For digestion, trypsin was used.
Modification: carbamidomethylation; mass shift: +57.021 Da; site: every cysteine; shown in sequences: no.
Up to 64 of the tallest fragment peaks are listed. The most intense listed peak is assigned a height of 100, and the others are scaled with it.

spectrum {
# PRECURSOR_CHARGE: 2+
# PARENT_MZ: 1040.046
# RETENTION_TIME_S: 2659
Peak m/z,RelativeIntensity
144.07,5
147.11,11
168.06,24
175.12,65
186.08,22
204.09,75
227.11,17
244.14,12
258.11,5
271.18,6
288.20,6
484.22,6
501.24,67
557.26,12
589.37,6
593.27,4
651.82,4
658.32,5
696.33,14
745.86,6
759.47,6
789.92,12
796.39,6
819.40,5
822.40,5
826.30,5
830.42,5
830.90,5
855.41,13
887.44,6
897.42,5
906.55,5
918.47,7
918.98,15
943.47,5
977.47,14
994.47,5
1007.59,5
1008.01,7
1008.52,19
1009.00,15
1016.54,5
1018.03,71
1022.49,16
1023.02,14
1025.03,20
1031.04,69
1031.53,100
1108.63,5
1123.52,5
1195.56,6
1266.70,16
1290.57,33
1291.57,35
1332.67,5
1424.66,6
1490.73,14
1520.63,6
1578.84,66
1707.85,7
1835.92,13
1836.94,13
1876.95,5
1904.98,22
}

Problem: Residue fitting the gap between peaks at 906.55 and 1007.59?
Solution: Peak-to-peak difference 101.04; matches threonine (T), residue mass 101.05.

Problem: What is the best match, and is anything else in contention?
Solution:
1. SRQEPSQGTTTFAVTSILR - very high, 99%

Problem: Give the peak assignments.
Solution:
mz,ion
175.12,y(1)
288.20,y(2)
589.37,y(5)
759.47,y(7)
906.55,y(8)
1007.59,y(9)
1108.63,y(10)
1266.70,y(12)
1578.84,y(15)
789.92,y(15)^2
1835.92,y(17)
918.47,y(17)^2
244.14,b(2)
501.24,b(4)
696.33,b(13)^2
1490.73,b(14)
745.86,b(14)^2
796.39,b(15)^2
1904.98,b(18)
271.18,y(2)-NH3
227.11,b(2)-NH3
484.22,b(4)-NH3
651.82,b(12)-H2O^2
830.90,b(16)-H2O^2
887.44,b(17)-H2O^2
1031.04,precursor-H2O^2
1031.53,precursor-NH3^2
258.11,internal-QE
918.98,y(17)^2 iso1

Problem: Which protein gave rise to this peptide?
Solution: Immunoglobulin heavy constant alpha 1 (IGHA1, P01876, Homo sapiens), residues 281 to 299.

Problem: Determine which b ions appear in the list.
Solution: b2, b4, b13, b14, b15 and b18.